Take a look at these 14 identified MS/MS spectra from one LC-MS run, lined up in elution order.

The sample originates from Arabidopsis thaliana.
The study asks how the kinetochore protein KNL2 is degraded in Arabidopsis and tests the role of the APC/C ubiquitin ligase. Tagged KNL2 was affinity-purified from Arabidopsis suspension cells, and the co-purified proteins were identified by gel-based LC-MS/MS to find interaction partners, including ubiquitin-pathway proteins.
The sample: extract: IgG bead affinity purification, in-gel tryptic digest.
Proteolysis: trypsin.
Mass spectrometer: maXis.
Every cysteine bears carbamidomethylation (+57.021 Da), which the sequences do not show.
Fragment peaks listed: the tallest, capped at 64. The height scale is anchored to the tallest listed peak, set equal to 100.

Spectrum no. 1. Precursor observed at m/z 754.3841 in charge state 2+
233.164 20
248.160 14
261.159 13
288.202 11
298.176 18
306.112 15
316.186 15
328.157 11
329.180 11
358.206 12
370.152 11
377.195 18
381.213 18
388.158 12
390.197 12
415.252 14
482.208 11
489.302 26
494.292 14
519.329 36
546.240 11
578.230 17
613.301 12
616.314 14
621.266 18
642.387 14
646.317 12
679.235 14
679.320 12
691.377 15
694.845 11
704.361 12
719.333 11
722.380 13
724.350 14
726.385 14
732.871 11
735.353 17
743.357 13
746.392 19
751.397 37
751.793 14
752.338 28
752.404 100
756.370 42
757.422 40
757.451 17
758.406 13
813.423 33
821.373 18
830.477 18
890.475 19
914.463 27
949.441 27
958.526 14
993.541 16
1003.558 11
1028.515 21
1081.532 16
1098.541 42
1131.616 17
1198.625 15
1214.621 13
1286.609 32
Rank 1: SM[+15.9949]AAQLAQGDPFKK
Certainty: probable, 90%
Also possible: none found
Fragment matches: b(3) 306.11 | y(4) 519.33 | y(6) 691.38 | precursor-CH4SO++ 722.38 | y(8) 890.48 | y(9) 1003.56 | y(10) 1131.62

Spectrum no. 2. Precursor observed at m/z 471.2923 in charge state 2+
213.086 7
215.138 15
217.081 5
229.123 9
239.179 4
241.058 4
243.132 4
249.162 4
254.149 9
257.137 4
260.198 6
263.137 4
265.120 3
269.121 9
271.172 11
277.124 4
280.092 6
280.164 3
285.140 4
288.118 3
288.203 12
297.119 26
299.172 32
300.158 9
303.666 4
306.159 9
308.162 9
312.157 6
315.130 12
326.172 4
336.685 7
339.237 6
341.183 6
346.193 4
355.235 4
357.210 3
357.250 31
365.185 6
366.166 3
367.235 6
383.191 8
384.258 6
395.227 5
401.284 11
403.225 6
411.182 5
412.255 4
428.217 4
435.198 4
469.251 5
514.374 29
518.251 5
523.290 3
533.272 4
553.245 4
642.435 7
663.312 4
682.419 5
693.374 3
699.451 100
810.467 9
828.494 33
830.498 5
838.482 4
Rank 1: LEGQLLLR
Certainty: secure, 99%
Also possible: none found
Fragment matches: a(2) 215.14 | b(2) 243.13 | y(2)-NH3 271.17 | y(2) 288.20 | internal-EGQ-H2O 297.12 | internal-GQL 299.17 | b(3) 300.16 | internal-EGQ 315.13 | internal-QLL 355.24 | y(3)-NH3 384.26 | y(3) 401.28 | b(4)-NH3 411.18 | internal-GQLL 412.26 | b(4) 428.22 | y(4) 514.37 | b(5)-H2O 523.29 | y(5) 642.44 | y(6)-NH3 682.42 | y(6) 699.45 | y(7) 828.49

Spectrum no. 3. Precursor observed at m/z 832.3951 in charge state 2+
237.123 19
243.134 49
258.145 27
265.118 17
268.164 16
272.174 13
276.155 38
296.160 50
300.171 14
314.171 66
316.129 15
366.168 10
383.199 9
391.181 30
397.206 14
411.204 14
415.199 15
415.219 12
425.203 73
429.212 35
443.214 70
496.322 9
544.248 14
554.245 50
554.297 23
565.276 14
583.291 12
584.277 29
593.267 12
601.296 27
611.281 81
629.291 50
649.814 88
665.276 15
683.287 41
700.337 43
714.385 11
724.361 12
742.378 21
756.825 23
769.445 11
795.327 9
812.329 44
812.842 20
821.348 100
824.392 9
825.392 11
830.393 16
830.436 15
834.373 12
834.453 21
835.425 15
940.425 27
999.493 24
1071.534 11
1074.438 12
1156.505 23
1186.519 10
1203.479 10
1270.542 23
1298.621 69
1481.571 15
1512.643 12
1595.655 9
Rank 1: TYTPMADDICHVLK
Certainty: probable, 90%
Also possible: none found
Fragment matches: a(2) 237.12 | b(2) 265.12 | b(3) 366.17 | y(4) 496.32 | y(10)++ 601.30 | y(11)++ 649.81 | y(12)++ 700.34 | y(6) 769.45 | y(8) 999.49 | y(11) 1298.62
Probable co-eluting peptide: EALEWLDENQNSEKEEYDEK (3+, m/z 833.37): y(2) 276.16 | b(3) 314.17 | y(3) 391.18 | b(4) 443.21 | y(4) 554.25 | b(5) 629.29 | y(5) 683.29 | b(6) 742.38 | y(6) 812.33 | y(7) 940.43 | y(9) 1156.51 | y(10) 1270.54 | y(12) 1512.64

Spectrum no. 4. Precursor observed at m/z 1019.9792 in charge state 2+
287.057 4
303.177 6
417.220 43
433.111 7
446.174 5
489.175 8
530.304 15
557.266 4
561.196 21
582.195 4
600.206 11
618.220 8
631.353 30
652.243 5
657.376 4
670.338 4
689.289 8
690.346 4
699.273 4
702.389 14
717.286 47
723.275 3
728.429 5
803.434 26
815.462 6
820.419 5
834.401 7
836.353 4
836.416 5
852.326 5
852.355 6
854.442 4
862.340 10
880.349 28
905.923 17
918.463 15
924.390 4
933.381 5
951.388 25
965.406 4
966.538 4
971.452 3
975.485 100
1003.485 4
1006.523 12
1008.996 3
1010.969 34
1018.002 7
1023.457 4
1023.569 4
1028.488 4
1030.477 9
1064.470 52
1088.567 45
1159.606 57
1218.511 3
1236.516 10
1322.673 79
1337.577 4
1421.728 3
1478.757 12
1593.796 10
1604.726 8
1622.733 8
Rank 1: VEGCDGVYALGDTATINQR
Certainty: secure, 99%
Also possible: none found
Fragment matches: y(2) 303.18 | y(3) 417.22 | b(4) 446.17 | y(4) 530.30 | b(5) 561.20 | b(6)-H2O 600.21 | b(6) 618.22 | y(5) 631.35 | a(7) 689.29 | b(7)-H2O 699.27 | y(6) 702.39 | b(7) 717.29 | y(7) 803.43 | a(8) 852.36 | b(8)-H2O 862.34 | b(8) 880.35 | y(17)++ 905.92 | y(8) 918.46 | b(9)-H2O 933.38 | b(9) 951.39 | y(9) 975.49 | precursor-H2O++ 1010.97 | b(10) 1064.47 | y(10) 1088.57 | y(11) 1159.61 | b(12)-H2O 1218.51 | b(12) 1236.52 | y(12) 1322.67 | b(13) 1337.58 | y(13) 1421.73 | y(14) 1478.76 | y(15) 1593.80 | b(16)-H2O 1604.73 | b(16) 1622.73

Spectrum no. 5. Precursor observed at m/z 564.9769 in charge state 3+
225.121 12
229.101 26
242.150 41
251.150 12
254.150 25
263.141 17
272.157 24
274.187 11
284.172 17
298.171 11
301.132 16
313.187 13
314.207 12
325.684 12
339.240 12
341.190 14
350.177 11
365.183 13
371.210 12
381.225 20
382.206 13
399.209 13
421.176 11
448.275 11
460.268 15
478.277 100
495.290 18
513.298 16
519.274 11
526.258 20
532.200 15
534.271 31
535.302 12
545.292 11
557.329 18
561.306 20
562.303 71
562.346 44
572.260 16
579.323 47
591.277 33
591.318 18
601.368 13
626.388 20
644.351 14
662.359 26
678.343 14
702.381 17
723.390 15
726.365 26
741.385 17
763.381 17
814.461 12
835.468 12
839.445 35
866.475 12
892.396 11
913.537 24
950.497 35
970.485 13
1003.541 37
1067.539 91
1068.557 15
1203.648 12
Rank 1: IQAISLPMIM[+15.9949]TPPHK
Certainty: secure, 99%
Also possible: none found
Fragment matches: b(2)-NH3 225.12 | internal-PM 229.10 | b(2) 242.15 | y(2) 284.17 | b(3) 313.19 | internal-ISL 314.21 | y(3) 381.23 | y(4)-H2O 460.27 | y(4) 478.28 | b(5)-H2O 495.29 | b(5) 513.30 | y(9)++ 534.27 | y(5)-NH3 562.30 | y(5) 579.32 | b(6) 626.39 | y(6)-CH4SO 662.36 | y(6) 726.37 | y(7) 839.45 | y(8) 970.49 | y(9)-CH4SO 1003.54 | y(9) 1067.54 | y(11)-CH4SO 1203.65

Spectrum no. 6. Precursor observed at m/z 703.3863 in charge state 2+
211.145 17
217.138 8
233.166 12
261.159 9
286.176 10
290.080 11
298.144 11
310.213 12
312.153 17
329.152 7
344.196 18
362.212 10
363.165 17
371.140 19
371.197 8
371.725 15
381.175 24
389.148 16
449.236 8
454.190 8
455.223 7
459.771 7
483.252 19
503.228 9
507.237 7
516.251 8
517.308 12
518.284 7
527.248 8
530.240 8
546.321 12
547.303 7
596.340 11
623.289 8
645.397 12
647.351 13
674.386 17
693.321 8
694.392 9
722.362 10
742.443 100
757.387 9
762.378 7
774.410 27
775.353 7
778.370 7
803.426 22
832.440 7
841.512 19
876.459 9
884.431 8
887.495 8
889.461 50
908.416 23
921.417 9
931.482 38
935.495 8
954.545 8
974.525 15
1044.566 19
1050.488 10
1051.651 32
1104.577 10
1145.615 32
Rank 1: FLTLQEADTLVR
Certainty: probable, 90%
Also possible: none found
Fragment matches: a(2) 233.17 | b(2) 261.16 | b(3)-H2O 344.20 | y(6) 674.39 | b(7) 803.43 | y(8) 931.48 | y(9) 1044.57 | y(10) 1145.62

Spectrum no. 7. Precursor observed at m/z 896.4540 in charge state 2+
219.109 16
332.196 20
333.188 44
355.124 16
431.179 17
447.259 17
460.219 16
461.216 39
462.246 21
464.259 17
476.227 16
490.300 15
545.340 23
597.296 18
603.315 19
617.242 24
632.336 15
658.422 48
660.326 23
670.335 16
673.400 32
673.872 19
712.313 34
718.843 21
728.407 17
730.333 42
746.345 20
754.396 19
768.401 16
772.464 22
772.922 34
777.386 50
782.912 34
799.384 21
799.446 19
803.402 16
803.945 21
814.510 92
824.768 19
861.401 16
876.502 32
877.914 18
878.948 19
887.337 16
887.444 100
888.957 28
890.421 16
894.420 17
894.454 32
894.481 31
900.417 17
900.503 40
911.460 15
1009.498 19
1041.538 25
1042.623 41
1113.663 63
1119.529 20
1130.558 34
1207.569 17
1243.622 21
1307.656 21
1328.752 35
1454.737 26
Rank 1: HTVFGQIAEGFDTLTR
Certainty: probable, 90%
Also possible: none found
Fragment matches: y(8)-NH3++ 461.22 | y(4) 490.30 | b(6) 670.34 | y(14)-H2O++ 768.40 | precursor-H2O++ 887.44 | y(9) 1009.50 | y(12) 1307.66 | y(13) 1454.74

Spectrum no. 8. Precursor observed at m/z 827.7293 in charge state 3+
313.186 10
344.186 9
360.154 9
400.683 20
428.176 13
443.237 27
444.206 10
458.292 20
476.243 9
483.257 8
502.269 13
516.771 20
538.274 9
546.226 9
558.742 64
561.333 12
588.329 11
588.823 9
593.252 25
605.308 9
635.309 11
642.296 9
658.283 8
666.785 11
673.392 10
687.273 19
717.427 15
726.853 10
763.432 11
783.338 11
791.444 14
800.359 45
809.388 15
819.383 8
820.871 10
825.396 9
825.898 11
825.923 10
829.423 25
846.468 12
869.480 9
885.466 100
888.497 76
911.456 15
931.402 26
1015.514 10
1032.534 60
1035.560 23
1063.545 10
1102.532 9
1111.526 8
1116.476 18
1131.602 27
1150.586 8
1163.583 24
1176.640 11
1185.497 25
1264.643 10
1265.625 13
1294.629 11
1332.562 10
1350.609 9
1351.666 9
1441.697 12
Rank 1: HVSDTM[+15.9949]LMNASFVFPDNTPLTK
Certainty: probable, 90%
Also possible: none found
Fragment matches: internal-FPD 360.15 | b(7)++ 400.68 | internal-PDNT 428.18 | y(8)++ 443.24 | y(4) 458.29 | y(9)++ 516.77 | b(10)++ 558.74 | b(11)-H2O++ 593.25 | b(12)-H2O++ 666.79 | y(6) 673.39 | b(6) 687.27 | b(7) 800.36 | y(8) 885.47 | b(8) 931.40 | y(9)-NH3 1015.51 | y(9) 1032.53 | b(10) 1116.48 | y(10) 1131.60 | b(11)-H2O 1185.50 | b(12)-H2O 1332.56

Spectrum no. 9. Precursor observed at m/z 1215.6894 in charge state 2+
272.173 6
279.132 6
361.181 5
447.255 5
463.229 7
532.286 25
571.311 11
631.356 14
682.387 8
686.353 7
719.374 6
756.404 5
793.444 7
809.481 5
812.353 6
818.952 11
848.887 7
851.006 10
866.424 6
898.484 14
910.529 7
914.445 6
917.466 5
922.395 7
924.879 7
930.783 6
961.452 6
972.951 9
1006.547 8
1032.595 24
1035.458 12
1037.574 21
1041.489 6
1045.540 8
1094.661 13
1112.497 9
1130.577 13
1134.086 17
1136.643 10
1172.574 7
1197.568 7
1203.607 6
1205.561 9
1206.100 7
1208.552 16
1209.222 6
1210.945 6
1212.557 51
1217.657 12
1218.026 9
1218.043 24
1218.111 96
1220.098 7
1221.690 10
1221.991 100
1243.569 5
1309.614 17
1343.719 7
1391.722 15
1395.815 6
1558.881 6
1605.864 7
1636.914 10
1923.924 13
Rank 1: LVNQVALATLAAEVPLAGENALPR
Certainty: probable, 90%
Also possible: none found
Fragment matches: y(2) 272.17 | y(7) 756.40 | b(8) 809.48 | b(9) 910.53 | y(10) 1037.57 | b(11) 1094.66 | y(11) 1136.64

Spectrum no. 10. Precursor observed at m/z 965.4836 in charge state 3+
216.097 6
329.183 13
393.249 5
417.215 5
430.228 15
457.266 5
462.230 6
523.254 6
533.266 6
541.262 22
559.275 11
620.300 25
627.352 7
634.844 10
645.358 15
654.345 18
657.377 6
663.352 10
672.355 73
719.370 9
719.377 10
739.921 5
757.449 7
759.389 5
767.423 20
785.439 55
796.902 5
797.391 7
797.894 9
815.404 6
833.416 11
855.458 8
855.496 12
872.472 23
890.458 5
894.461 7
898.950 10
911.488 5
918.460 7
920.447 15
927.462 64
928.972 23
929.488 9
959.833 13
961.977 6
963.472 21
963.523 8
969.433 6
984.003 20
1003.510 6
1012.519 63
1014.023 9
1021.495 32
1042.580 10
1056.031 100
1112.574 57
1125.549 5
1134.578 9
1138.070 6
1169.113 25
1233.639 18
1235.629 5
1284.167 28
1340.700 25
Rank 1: SISFPLPLPSDFPSSSTITSNVSADTAR
Certainty: probable, 90%
Also possible: none found
Fragment matches: y(8)++ 417.22 | y(4) 462.23 | y(5) 533.27 | y(11)-NH3++ 559.28 | y(6) 620.30 | b(6)-H2O 627.35 | b(6) 645.36 | y(7) 719.37 | y(16)++ 797.39 | y(16)++ 13C 797.89 | y(8)-H2O 815.40 | y(8) 833.42 | b(8) 855.50 | y(9) 920.45 | y(10) 1021.50 | y(22)++ 1125.55 | y(11) 1134.58 | y(12) 1235.63

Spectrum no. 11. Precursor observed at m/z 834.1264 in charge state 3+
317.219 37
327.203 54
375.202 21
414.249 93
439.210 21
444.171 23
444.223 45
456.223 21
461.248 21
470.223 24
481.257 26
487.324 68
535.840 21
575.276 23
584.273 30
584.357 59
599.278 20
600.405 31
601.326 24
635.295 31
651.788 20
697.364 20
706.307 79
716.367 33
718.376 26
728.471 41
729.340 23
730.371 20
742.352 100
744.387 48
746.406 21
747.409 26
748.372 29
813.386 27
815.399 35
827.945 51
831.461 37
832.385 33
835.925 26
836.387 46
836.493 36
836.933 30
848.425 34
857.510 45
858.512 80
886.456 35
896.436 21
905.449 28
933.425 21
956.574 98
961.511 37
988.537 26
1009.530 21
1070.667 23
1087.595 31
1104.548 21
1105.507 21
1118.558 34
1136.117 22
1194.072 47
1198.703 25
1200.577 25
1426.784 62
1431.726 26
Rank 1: NVIYGATEILNGGELVEQLGLLGK
Certainty: secure, 99%
Also possible: none found
Fragment matches: y(3) 317.22 | b(3) 327.20 | y(5) 487.32 | y(6) 600.41 | y(7) 728.47 | b(8) 848.43 | y(8) 857.51 | y(9) 956.57 | b(9) 961.51 | y(21)++ 1087.60 | y(11) 1198.70 | y(14) 1426.78 | b(14) 1431.73

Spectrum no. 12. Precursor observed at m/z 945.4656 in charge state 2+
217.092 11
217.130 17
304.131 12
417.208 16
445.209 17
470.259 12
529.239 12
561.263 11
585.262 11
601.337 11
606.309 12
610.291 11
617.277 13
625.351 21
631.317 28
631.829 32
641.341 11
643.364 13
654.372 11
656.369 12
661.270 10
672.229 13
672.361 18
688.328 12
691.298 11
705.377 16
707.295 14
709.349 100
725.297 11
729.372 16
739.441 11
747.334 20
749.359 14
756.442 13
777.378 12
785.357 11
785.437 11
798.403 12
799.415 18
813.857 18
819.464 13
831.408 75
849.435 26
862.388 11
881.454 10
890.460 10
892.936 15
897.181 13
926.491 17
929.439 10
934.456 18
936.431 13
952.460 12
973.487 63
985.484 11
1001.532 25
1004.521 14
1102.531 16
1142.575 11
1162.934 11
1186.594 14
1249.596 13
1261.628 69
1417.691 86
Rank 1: DLPFPAFEPFPAWEAR
Certainty: probable, 90%
Also possible: none found
Fragment matches: internal-PAFE 445.21 | y(12)++ 709.35 | y(6) 729.37 | y(14)++ 831.41 | y(8) 973.49 | y(9) 1102.53 | y(10) 1249.60 | y(12) 1417.69

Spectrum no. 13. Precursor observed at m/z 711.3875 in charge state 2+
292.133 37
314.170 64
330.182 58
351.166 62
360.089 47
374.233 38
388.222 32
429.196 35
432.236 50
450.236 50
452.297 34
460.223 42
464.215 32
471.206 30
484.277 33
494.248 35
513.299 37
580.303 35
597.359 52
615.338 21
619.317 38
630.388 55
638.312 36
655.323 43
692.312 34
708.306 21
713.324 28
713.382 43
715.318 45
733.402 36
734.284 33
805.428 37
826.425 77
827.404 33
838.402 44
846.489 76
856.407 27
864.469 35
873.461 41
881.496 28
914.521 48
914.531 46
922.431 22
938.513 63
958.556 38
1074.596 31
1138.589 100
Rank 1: GILAEILDFVM[+15.9949]GK
Certainty: probable, 90%
Also possible: none found
Fragment matches: y(3) 351.17 | y(4) 450.24 | b(5) 484.28 | b(6) 597.36 | y(8) 938.51 | y(10) 1138.59

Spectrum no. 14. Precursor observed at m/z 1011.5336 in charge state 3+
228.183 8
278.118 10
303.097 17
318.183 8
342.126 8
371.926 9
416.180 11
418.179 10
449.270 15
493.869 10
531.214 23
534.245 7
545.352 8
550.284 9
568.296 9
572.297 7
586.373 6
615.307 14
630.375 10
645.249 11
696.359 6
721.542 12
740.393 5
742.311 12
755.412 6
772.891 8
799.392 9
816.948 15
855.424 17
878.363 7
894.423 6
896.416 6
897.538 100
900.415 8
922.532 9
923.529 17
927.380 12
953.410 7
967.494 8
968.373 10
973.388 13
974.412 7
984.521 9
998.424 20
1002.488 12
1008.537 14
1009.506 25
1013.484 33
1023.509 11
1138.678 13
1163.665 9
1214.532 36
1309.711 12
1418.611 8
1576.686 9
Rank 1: [+42.0106]-MEIDGGNDVQILDPELLQLPGLSPVSLK
Certainty: probable, 90%
Also possible: none found
Fragment matches: b(2) 303.10 | internal-DPE 342.13 | b(3) 416.18 | y(9)++ 449.27 | b(4) 531.21 | y(6) 630.38 | b(6) 645.25 | y(9) 897.54 | b(9) 973.39 | y(11) 1138.68 | b(11) 1214.53